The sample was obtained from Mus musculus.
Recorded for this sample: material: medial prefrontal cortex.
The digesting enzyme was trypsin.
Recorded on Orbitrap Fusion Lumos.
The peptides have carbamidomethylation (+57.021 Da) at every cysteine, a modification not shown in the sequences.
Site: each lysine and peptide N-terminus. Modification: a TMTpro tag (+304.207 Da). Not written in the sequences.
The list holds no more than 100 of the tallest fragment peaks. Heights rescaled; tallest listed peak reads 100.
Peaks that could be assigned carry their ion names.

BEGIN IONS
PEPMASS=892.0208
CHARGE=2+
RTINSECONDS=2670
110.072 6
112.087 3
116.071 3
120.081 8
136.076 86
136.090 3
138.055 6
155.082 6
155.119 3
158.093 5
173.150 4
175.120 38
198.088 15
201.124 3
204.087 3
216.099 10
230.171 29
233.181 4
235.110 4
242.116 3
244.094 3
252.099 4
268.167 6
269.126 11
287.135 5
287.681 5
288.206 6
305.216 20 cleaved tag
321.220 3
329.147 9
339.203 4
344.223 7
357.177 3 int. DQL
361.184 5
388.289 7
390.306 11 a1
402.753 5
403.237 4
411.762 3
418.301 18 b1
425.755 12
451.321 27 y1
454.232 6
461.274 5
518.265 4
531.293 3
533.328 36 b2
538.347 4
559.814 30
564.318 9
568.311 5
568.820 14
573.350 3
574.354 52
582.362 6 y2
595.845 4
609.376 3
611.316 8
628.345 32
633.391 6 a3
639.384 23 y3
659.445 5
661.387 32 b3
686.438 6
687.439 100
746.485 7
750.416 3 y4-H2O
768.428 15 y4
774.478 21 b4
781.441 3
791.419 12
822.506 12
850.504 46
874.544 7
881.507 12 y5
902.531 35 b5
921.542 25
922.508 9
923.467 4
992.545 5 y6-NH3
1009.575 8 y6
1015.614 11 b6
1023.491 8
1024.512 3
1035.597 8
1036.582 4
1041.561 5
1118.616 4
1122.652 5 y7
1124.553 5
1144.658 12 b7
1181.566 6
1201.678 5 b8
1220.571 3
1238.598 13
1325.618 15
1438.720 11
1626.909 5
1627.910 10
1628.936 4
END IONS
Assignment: LDQLQLEGMK
Posterior probability: 0.99
Molecular formula: C66[13C]14H137N15[15N]4O23S
Calculated mass: 1782.0207 Da
Precursor neutral mass: 1782.027 Da